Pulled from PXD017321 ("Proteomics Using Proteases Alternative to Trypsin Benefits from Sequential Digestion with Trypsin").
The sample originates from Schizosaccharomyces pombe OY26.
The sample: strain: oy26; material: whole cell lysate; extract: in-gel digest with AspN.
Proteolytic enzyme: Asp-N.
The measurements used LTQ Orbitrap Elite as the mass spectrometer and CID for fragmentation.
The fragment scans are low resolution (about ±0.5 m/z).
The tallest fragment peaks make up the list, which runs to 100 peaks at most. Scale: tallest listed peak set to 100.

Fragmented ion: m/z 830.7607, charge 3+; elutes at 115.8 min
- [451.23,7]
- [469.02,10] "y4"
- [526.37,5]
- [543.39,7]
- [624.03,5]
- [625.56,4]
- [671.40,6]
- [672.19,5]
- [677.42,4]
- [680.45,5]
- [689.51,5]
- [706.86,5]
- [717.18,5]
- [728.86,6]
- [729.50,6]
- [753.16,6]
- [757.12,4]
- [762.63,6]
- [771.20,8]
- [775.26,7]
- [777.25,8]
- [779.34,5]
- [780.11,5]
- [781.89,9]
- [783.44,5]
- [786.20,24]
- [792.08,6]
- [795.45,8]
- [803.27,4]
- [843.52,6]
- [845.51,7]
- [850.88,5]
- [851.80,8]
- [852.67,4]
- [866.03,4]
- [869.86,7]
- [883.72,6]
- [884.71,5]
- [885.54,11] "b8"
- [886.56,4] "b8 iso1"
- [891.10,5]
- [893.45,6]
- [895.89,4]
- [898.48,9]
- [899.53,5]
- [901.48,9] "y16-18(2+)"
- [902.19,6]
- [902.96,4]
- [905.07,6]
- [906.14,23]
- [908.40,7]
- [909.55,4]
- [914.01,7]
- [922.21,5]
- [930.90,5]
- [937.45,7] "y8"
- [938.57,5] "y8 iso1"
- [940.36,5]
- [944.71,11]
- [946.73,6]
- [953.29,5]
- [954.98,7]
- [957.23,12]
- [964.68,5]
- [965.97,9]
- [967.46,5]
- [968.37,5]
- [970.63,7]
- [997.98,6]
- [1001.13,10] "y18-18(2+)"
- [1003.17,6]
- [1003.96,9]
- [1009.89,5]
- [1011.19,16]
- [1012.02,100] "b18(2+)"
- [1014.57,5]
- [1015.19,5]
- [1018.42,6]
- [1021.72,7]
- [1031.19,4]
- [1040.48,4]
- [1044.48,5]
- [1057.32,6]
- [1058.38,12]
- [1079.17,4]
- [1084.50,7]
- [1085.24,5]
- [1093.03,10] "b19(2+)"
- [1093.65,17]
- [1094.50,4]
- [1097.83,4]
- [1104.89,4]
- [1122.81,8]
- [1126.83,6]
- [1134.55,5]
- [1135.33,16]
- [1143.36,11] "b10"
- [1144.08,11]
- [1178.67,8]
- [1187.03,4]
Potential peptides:
1) DLENAQVDEETPVLLKNIYTSV (confidence 99%)
Precursor mass error: +2.6 ppm
Explained intensity: 23%
Backbone bonds with an ion: 5 of 21
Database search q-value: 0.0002
Precursor neutral mass: 2489.260 Da
Order not fixed by the main ion series: D1-D8, T11-L14, L15-I18, T20-V22